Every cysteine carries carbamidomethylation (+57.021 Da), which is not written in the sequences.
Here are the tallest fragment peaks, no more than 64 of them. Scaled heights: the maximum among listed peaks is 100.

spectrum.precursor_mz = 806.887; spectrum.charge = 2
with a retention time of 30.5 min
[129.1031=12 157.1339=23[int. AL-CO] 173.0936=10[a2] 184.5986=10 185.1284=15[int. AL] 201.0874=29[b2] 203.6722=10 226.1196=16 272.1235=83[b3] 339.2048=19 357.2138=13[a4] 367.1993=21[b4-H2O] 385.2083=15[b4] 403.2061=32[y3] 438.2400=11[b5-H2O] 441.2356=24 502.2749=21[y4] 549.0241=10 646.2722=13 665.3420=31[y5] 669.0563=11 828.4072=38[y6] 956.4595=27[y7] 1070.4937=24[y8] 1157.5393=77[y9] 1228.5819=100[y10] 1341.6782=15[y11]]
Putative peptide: EAALASNQYYVNNR - low, 50%; EAAIASNQYYVNNR - low, 50%
Mass alone cannot separate the I and L versions.
Precursor neutral mass: 1611.759 Da

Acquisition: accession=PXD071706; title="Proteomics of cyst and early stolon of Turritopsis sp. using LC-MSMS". Sample conditions: organism: Turritopsis sp; material: early stolon; treatment: mechanical injury. Cleaved with trypsin. Fragment spectra were generated by HCD and measured on LTQ Orbitrap.